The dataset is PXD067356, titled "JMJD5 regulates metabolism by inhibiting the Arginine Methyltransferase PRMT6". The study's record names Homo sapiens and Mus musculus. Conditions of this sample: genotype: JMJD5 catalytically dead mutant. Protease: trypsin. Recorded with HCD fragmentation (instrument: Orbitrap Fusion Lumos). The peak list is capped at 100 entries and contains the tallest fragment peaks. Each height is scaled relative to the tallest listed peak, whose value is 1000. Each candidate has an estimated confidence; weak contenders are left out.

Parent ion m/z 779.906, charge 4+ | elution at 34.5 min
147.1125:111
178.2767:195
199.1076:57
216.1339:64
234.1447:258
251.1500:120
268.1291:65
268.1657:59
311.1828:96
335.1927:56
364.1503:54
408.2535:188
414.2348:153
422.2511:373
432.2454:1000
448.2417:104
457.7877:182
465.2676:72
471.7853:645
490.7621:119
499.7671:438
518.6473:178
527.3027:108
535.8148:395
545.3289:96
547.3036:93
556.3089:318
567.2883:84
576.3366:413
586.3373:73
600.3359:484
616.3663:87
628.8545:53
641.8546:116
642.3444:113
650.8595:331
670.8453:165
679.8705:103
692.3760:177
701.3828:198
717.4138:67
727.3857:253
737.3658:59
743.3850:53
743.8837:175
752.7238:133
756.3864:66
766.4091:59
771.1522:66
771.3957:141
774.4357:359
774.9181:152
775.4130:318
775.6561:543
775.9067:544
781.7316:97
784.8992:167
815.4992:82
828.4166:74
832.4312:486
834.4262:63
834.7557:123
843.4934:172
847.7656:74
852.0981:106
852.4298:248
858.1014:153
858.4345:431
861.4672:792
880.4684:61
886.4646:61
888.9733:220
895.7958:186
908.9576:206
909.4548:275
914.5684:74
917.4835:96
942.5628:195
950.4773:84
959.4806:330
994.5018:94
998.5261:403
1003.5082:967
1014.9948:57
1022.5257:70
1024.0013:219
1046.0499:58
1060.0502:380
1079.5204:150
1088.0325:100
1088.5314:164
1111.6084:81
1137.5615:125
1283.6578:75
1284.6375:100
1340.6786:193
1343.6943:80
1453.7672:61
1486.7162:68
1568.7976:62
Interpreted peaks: y1 +K (147.1125), y2 +S (234.1447), y3 +T (335.1927), y4 +P (432.2454), y5 +L (545.3289), y6 +A (616.3663), y7 +T (717.4138), y8 +G (774.4357), y9 +S (861.4672), y10 +H (998.5261), y10^2 (499.7671), y11 +I (1111.6084), y11^2 (556.3089), y13 +GD (1283.6578), y14 +G (1340.6786), y14^2 (670.8453), y15 +L (1453.7672), y15^2 (727.3857), y16 +D (1568.7976), y16^2 (784.8992), y17^2 +F (858.4345), y18^2 +T (908.9576), y19^2 +T (959.4806), y20^2 +E (1024.0013), y21^2 +Q (1088.0325), y22^2 +V (1137.5615), y25^3 +PGI (847.7656), b3 +GPR (311.1828), b4 +H (448.2417), b5 +K (576.3366), b8 +PGI (843.4934), b8^2 (422.2511), b9 +V (942.5628), b9^2 (471.7853), b10^2 +Q (535.8148), b11^2 +E (600.3359), b12^2 +T (650.8595), b13^2 +T (701.3828), b14^2 +F (774.9181), b15^2 +D (832.4312), b16^2 +L (888.9733), b17^2 +G (917.4835), b19^2 +GD (1003.5082), b20^2 +I (1060.0502), b21^3 +H (752.7238), b22^3 +S (781.7316), b24^3 +GT (834.4262), b25^3 +A (858.1014), b26^3 +L (895.7958), y2-18 (216.1339), y4-18 (414.2348), y10-18^2 (490.7621), y11-18^2 (547.3036), y19-18^2 (950.4773), y20-18^2 (1014.9948), y21-17^2 (1079.5204), b10-17^2 (527.3027), b12-18^2 (641.8546), b13-18^2 (692.3760), b14-17^2 (766.4091), b16-17^2 (880.4684), b19-18^2 (994.5018), a8 (815.4992), a9 (914.5684), precursor-18^4 (775.4130), precursor-17^4 (775.6561), internal PT (199.1076), internal IH (251.1500), internal PGI (268.1657), internal TFD (364.1503), precursor-17^4 iso1 (775.9067), b24^3 iso1 (834.7557), y18^2 iso1 (909.4548), y21^2 iso1 (1088.5314)
Peptide candidates:
1. GPRHKPGIVQETTFDLGGDIHSGTALPTSK (0.99)
Elemental formula: C136H218N40O44 | Monoisotopic mass: 3115.6051 Da | Cleavages seen: 24 of 29 | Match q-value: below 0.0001 | Source protein: Afadin (AFDN, P55196) | Protein positions: 521-550 | Taxon: Homo sapiens | Order not fixed by the main ion series: G1-R3, P6-I8, G18-D19